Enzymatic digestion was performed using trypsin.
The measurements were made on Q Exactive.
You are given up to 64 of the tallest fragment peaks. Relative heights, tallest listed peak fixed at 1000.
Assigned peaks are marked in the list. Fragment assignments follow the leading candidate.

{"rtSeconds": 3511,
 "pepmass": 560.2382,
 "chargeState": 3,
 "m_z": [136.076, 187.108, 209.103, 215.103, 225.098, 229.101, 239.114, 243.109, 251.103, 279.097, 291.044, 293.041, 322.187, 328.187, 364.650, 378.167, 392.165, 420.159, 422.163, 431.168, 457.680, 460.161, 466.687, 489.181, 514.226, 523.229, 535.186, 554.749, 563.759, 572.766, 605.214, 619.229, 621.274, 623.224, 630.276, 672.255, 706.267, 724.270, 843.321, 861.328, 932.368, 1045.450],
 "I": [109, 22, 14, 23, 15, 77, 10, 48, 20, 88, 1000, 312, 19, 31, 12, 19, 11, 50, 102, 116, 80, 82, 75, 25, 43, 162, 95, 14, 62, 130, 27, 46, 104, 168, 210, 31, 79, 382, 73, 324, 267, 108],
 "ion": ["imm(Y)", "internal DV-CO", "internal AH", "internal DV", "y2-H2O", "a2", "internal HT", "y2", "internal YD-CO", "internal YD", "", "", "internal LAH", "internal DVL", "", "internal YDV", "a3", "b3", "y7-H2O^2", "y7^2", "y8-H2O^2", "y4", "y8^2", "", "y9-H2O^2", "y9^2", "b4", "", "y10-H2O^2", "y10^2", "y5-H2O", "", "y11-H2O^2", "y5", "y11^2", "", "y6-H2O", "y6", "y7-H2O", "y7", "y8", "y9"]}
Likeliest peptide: C(+39.99)LYDVLAHTYGC(+57.02)HS
Estimated confidence: 0.70
Lower-ranked matches: none
Measured neutral mass: 1677.693 Da